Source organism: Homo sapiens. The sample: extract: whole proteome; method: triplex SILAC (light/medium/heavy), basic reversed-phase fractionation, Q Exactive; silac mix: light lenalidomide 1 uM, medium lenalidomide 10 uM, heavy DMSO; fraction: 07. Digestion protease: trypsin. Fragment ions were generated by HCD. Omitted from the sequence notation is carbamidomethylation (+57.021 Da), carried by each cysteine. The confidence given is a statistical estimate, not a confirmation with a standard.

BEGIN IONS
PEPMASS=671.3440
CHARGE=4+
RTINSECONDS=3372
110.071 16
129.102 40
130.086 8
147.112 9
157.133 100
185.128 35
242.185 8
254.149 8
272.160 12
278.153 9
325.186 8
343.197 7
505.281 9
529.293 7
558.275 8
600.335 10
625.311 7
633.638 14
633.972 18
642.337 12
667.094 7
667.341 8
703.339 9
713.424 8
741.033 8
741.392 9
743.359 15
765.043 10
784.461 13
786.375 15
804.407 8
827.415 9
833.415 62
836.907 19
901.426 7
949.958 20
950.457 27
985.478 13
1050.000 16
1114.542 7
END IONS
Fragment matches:
  147.11 y1 +K
  278.15 y2 +M
  505.28 y4 +NI
  642.34 y5 +H
  786.38 y13++
  836.91 y14++ +T
  558.28 y14+++
  901.43 y15++ +E
  949.96 y16++ +P
  633.64 y16+++
  985.48 y17++ +A
  1050.00 y18++ +E
  804.41 y21+++ +ALK
  833.42 y22+++ +S
  185.13 b2 +AL
  272.16 b3 +S
  343.20 b4 +A
  713.42 b7 +LKE
  784.46 b8 +A
  129.10 y1-H2O
  130.09 y1-NH3
  625.31 y5-NH3
  254.15 b3-H2O
  325.19 b4-H2O
  157.13 a2
  667.09 precursor-NH3++++
  242.19 internal-LK
  110.07 imm. H
  633.97 y16+++ iso1
  667.34 precursor-NH3++++ iso1
  950.46 y16++ iso1
Rank 1: ALSALKEAPETGEERDLMVHNIMK, probability 0.99
Modified residues: none; Theoretical neutral mass: 2681.3517 Da; Matched intensity: 87%; Taxon: Homo sapiens; Order not shown by the fragments: A1-L2, L5-K6, G12-V19, N21-I22